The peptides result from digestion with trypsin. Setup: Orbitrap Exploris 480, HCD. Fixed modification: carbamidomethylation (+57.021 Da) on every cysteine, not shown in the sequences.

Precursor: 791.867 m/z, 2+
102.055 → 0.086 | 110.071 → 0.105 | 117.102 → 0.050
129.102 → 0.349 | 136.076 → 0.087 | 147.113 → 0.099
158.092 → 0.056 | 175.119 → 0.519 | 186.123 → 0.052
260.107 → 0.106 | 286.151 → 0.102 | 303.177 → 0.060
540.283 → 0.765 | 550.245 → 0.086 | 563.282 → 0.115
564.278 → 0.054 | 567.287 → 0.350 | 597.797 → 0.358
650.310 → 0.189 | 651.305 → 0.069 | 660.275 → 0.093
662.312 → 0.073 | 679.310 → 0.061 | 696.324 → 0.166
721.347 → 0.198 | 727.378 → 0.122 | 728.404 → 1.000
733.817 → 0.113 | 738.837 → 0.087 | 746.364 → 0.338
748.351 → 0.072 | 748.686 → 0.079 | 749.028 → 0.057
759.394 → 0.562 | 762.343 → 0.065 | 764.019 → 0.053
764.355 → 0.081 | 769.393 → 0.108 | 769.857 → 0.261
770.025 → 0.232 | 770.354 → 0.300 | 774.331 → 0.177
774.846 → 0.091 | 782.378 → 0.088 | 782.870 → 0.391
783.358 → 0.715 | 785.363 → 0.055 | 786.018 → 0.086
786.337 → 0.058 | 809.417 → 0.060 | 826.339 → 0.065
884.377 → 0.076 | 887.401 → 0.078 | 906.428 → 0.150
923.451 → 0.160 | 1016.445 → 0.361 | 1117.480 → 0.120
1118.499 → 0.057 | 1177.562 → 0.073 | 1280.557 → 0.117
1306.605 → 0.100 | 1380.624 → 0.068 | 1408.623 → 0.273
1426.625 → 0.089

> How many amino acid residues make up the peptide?
12 amino acid residues.

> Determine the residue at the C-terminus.
The residue is arginine (R).

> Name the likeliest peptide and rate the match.
VCEDRNIETYQR, confident, 99%

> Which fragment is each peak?
102.055 [Imm-E], 136.076 [Imm-Y], 158.092 [y1-NH3], 175.119 [y1], 260.107 [b2], 286.151 [y2-NH3], 303.177 [y2], 540.283 [y8^2], 550.245 [b9-H2O^2], 567.287 [y4], 597.797 [y9^2], 660.275 [b5], 662.312 [y10^2], 679.310 [y5-NH3], 696.324 [y5], 733.817 [y11-NH3^2], 782.870 [precursor-H2O^2], 783.358 [precursor-NH3^2], 809.417 [y6], 887.401 [b7], 906.428 [y7-NH3], 923.451 [y7], 1016.445 [b8], 1117.480 [b9], 1177.562 [y9-NH3], 1280.557 [b10], 1306.605 [y10-NH3], 1380.624 [a11], 1408.623 [b11]

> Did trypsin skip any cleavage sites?
1 in total, after R5.